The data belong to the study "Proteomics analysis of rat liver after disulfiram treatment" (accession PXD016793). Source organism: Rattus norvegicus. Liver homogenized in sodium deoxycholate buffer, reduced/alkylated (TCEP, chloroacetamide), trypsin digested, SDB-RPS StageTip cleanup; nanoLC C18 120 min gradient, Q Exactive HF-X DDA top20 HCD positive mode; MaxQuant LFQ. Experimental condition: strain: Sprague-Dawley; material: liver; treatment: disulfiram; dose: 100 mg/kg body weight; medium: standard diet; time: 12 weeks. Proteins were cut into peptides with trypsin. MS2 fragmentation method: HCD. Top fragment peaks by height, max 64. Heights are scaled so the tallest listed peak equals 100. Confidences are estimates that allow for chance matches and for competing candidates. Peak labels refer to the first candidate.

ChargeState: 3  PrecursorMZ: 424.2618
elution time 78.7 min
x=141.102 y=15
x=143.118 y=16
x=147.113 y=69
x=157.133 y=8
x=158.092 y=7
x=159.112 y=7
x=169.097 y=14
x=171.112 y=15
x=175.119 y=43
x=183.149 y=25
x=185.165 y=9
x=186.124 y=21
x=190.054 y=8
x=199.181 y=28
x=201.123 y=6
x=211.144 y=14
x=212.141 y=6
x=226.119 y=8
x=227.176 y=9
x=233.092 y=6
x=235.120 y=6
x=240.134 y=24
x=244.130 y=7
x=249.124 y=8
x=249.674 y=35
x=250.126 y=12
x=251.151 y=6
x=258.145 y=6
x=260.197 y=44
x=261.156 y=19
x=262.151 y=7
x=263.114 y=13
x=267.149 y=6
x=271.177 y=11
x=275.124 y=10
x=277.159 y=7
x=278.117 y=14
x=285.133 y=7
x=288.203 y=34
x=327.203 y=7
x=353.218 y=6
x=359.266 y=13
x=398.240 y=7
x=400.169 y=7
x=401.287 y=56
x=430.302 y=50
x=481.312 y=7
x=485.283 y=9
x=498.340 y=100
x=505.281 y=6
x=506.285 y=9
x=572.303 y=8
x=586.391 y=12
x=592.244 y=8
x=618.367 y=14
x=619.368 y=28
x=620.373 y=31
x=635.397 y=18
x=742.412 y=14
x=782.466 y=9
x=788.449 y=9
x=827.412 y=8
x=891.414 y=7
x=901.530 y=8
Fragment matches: 147.11 is y1 +K, 260.20 is y2 +L, 359.27 is y3 +V, 430.30 is y4 +A, 586.39 is y6 +GV, 788.45 is y8 +SD, 901.53 is y9 +L, 171.11 is b1 +(cam)-L, 742.41 is b7, 353.22 is b3-17, 143.12 is a1, 327.20 is internal GVAV
What it could be:
* (cam)-LAKLSDGVAVLK - about even, 55%
* LAK(cam)LSDGVAVLK - less likely, 20%
Too few site-determining ions to place the modification firmly.
Observed mass: 1269.764 Da